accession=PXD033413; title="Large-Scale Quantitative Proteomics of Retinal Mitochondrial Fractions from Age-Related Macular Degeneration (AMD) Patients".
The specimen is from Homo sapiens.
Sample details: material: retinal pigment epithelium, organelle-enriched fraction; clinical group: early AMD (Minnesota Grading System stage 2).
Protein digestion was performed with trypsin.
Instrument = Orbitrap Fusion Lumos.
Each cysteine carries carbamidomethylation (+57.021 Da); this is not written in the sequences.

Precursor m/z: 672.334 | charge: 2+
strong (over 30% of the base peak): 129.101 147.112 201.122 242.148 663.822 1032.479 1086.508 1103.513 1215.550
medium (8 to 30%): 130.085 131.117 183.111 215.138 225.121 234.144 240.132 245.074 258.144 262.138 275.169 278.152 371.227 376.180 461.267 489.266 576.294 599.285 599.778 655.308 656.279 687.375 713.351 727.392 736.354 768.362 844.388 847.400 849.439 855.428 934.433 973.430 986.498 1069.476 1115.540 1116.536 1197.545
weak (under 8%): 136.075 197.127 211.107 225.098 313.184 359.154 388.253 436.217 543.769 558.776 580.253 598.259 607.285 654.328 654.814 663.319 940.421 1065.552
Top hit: KEIEMHSINDK 99%
Calculated monoisotopic mass: 1342.6551 Da | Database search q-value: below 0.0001 | Protein match: 3-ketodihydrosphingosine reductase (KDSR, Q06136) | Location: 74-84 | Organism: Homo sapiens | Order taken from the database: none
Assignments:
129.101,y1-18
130.085,y1-17
147.112,y1
183.111,SI-18 internal
201.122,SI internal
225.098,HS internal
240.132,b2-18
258.144,b2
262.138,y2
359.154,y3-17
371.227,b3
376.180,y3
489.266,y4
543.769,y9(2+)
576.294,y5
599.285,b10(2+)
599.778,y10-17(2+)
663.319,prec-18(2+)
663.822,prec-17(2+)
713.351,y6
768.362,b6
844.388,y7
973.430,y8
1069.476,y9-17
1086.508,y9
1197.545,b10
1215.550,y10